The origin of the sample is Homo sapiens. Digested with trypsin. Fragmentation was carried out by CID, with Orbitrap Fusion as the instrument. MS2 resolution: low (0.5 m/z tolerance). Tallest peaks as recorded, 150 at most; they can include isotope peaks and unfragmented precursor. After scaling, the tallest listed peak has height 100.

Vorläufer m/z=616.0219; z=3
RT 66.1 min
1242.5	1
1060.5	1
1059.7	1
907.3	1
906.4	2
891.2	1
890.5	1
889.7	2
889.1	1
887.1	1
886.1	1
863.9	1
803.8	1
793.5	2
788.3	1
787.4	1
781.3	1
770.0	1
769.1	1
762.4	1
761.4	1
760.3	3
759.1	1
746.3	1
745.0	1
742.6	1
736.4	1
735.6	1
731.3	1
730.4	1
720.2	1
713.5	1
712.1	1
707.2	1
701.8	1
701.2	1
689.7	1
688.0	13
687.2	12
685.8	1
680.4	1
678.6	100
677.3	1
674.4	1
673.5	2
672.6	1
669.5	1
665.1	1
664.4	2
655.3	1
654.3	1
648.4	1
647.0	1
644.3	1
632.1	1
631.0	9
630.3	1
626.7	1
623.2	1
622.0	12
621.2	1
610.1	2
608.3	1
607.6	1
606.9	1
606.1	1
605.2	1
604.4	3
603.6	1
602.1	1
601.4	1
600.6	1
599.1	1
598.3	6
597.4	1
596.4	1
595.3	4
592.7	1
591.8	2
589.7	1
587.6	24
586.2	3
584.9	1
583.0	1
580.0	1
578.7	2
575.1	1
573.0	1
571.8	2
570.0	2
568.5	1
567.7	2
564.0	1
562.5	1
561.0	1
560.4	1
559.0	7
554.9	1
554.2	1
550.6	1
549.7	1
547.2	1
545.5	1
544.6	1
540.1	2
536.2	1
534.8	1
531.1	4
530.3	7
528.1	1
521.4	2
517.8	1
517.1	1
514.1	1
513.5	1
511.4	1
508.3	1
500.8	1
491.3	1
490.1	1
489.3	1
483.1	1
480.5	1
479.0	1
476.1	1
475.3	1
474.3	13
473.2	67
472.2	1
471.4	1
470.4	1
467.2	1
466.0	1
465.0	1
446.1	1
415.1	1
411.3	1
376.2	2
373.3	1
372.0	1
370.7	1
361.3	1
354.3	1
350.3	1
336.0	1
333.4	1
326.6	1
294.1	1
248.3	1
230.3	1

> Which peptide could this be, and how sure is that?
[+229.1629]-MQASIEK[+42.0106]GGSLPK[+229.1629]
Confidence in the match: near certain

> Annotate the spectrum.
- 473.2: y2
- 587.6: b9(2+)
- 474.3: y2 M+1
- 622.0: b10-H2O(2+)
- 687.2: b11(2+)
- 631.0: b10(2+)
- 559.0: b8(2+)
- 530.3: b7(2+)
- 586.2: y3
- 760.3: b5
- 673.5: y4
- 761.4: b5 M+1
- 674.4: y4 M+1

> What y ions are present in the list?
y2, y3 and y4.

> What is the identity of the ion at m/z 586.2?
That's y3 at m/z 586.2, in other words the last 3 residues (LPK), charge 1+.

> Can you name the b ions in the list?
b5, b7, b8, b9, b10 and b11.

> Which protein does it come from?
Nucleophosmin (NPM1, P06748), residues 251 to 263.